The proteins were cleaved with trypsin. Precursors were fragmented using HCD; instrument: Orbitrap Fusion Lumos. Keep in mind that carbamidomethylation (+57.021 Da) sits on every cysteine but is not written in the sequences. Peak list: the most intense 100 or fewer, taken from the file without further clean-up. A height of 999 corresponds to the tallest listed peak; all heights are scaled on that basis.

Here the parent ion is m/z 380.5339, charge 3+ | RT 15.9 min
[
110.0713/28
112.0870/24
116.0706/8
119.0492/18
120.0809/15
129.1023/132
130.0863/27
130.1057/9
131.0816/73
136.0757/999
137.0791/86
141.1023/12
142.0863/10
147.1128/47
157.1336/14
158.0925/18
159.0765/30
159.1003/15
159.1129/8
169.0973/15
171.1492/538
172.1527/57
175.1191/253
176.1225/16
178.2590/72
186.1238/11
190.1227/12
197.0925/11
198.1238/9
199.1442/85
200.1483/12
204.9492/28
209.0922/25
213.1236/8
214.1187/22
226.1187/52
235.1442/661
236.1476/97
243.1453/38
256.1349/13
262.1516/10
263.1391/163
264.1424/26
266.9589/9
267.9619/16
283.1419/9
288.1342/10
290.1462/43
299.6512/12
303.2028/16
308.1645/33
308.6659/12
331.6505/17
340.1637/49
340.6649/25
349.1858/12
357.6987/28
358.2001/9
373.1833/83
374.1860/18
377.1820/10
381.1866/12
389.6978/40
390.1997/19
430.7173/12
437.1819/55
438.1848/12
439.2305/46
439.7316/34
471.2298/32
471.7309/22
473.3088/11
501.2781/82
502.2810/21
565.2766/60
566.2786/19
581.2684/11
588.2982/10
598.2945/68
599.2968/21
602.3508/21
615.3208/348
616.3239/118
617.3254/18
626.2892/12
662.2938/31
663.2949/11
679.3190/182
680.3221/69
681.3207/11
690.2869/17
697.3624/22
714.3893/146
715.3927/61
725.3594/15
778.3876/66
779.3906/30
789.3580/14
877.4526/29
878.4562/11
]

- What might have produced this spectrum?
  {"VVYVNKM(+15.99)DR": "secure"}

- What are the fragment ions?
  175.1191 (y1); 290.1462 (y2); 437.1819 (y3); 565.2766 (y4); 283.1419 (y4++); 679.3190 (y5); 340.1637 (y5++); 778.3876 (y6); 389.6978 (y6++); 471.2298 (y7++); 199.1442 (b2); 158.0925 (y1-NH3); 373.1833 (y3-CH4SO); 501.2781 (y4-CH4SO); 615.3208 (y5-CH4SO); 662.2938 (y5-NH3); 308.1645 (y5-CH4SO++); 331.6505 (y5-NH3++); 714.3893 (y6-CH4SO); 357.6987 (y6-CH4SO++); 877.4526 (y7-CH4SO); 439.2305 (y7-CH4SO++); 171.1492 (a2); 186.1238 (internal VN-CO); 214.1187 (internal VN); 235.1442 (internal VY-CO); 243.1453 (internal NK); 263.1391 (internal VY); 377.1820 (internal YVN); 112.0870 (R-NH3 immonium); 136.0757 (Y immonium); 137.0791 (Y immonium iso1); 172.1527 (a2 iso1); 176.1225 (y1 iso1); 200.1483 (b2 iso1); 236.1476 (internal VY-CO iso1); 264.1424 (internal VY iso1); 308.6659 (y5-CH4SO++ iso1); 340.6649 (y5++ iso1); 358.2001 (y6-CH4SO++ iso1); 374.1860 (y3-CH4SO iso1); 390.1997 (y6++ iso1); 438.1848 (y3 iso1); 439.7316 (y7-CH4SO++ iso1); 471.7309 (y7++ iso1); 502.2810 (y4-CH4SO iso1); 566.2786 (y4 iso1); 616.3239 (y5-CH4SO iso1); 617.3254 (y5-CH4SO iso2); 663.2949 (y5-NH3 iso1); 680.3221 (y5 iso1); 681.3207 (y5 iso2); 715.3927 (y6-CH4SO iso1); 779.3906 (y6 iso1); 878.4562 (y7-CH4SO iso1)

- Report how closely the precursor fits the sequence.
  The theoretical m/z is 380.5341, which gives an error of -0.5 ppm.